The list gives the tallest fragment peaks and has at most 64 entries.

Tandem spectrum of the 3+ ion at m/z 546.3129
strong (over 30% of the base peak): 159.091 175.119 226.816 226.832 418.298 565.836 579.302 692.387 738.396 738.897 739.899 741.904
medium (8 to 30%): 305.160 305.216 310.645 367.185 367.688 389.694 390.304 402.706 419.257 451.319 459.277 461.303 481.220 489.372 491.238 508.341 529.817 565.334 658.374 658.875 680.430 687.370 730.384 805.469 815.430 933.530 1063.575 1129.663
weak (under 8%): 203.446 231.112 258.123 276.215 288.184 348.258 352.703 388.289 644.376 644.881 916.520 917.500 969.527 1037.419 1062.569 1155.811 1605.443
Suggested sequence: [TMTpro]-NREQILAWFR
Confidence: 99%
Runners-up: nothing close
PTMs: a TMTpro tag on the N-terminus
Chemical formula: C69[13C]7H118N20[15N]2O18
Intensity explained: 33%
Cleavages seen: 9 of 9
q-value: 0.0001
Peak assignments: imm. W at 159.091, y(1)+ at 175.119, b(2)++ at 288.184, y(2)-NH3+ at 305.160, cleaved tag at 305.216, b(3)++ at 352.703, b(1)+ at 419.257, y(3)-NH3+ at 491.238, b(6)++ at 529.817, b(7)++ at 565.334, b(7)++ M+1 at 565.836, y(4)+ at 579.302, b(8)++ at 658.374, b(3)-NH3+ at 687.370, y(5)+ at 692.387, y(6)+ at 805.469, b(4)-NH3+ at 815.430, y(7)+ at 933.530, y(8)+ at 1062.569, b(7)+ at 1129.663

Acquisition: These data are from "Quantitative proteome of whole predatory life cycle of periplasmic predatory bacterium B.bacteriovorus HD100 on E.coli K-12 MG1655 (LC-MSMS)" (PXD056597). Source organism: Bdellovibrio bacteriovorus HD100. Experimental condition: strain: HD100 and K-12 MG1655; material: cell pellet; genotype: wild type; medium: Ca/HEPES buffer. Proteolysis was carried out with trypsin. Acquired on Orbitrap Fusion Lumos.